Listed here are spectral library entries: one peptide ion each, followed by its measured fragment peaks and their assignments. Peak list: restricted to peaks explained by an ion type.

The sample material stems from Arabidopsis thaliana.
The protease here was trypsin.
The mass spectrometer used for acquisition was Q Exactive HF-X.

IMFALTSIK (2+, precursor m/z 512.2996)
104.053   11 <M immonium>
120.081   74 <F immonium>
129.102   30 <y1-H2O>
130.086   18 <y1-NH3>
147.113   24 <y1>
217.137   100 <a2>
245.132   19 <b2>
347.230   16 <y3>
448.278   21 <y4>
561.359   14 <y5>
632.399   19 <y6>
779.466   58 <y7>
910.504   16 <y8>
Confidence: 0.99

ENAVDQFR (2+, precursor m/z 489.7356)
101.071   20 <Q immonium>
102.055   21 <a1>
120.081   54 <F immonium>
158.092   48 <y1-NH3>
175.119   100 <y1>
226.081   29 <b2-H2O>
244.092   46 <b2>
450.247   23 <y3>
565.272   50 <y4>
664.334   18 <y5>
Confidence: 0.98

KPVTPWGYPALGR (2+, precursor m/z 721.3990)
159.091   17 <W immonium>
169.133   21 <internal-PV-CO>
175.119   11 <y1>
197.128   28 <internal-PV>
226.155   14 <b2>
298.176   26 <internal-PVT>
307.213   32 <b3-H2O>
325.224   15 <b3>
408.261   22 <b4-H2O>
426.271   39 <b4>
508.769   8 <y9^2+>
513.316   17 <y5>
559.295   9 <y10^2+>
712.398   16 <p-H2O^2+>
712.891   16 <p-NH3^2+>
733.401   16 <y7>
1016.531   100 <y9>
1117.579   33 <y10>
1216.648   19 <y11>
1313.706   19 <y12>
Confidence: 0.99